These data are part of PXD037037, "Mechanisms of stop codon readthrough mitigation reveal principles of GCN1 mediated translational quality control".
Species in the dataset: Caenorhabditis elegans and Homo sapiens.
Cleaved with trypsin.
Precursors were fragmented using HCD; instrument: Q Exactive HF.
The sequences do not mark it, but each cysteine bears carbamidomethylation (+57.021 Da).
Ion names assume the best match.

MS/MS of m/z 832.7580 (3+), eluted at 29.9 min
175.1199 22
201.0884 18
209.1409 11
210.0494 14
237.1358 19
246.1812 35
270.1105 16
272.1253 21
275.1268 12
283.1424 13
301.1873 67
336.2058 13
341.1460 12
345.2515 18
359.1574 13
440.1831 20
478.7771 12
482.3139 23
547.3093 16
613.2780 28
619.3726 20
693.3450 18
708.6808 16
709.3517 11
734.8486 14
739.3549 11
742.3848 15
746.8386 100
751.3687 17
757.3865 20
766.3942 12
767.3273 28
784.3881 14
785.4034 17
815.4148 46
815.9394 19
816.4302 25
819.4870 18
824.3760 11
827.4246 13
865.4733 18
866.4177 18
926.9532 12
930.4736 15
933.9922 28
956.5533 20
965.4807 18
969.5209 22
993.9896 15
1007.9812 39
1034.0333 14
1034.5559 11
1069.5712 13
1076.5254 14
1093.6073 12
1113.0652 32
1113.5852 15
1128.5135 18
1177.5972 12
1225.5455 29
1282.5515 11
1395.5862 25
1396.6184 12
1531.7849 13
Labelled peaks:
| m/z | ion |
|---|---|
| 1007.9812 | b19++ |
| 246.1812 | y2 |
| 1113.0652 | y20++ |
| 767.3273 | b8 |
| 933.9922 | y16++ |
| 482.3139 | y4 |
| 969.5209 | y17++ |
| 272.1253 | b3 |
| 619.3726 | y5 |
| 757.3865 | y13-H2O++ |
| 956.5533 | y8 |
| 237.1358 | int HV |
| 815.9394 | y14++ |
| 965.4807 | b10 |
| 866.4177 | b9 |
| 345.2515 | y3 |
| 201.0884 | int AE |
| 865.4733 | y15++ |
| 819.4870 | y7 |
| 785.4034 | y21+++ |
| 547.3093 | y9++ |
| 742.3848 | y20+++ |
| 1034.0333 | y18++ |
| 1076.5254 | b20++ |
| 1069.5712 | y19++ |
| 359.1574 | b4 |
| 336.2058 | int HVV |
| 1531.7849 | y13 |
| 341.1460 | b4-H2O |
| 478.7771 | y8++ |
| 1093.6073 | y9 |
| 1177.5972 | y21++ |
| 766.3942 | y13++ |
| 275.1268 | int HH |
| 209.1409 | int HV-CO |
Ranked matches: {"AAESAEAHVVHATEHHTVHHVVK": "near certain, 99%"}
Modifications: none
Mass error: +4.2 ppm
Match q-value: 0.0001
Source protein: Major facilitator superfamily (MFS) profile domain-containing protein (mct-2, Q9UAT3)
Protein positions: 294-316
Species: Caenorhabditis elegans
Residues whose order the peaks leave open: H11-E14, T17-V18, V22-K23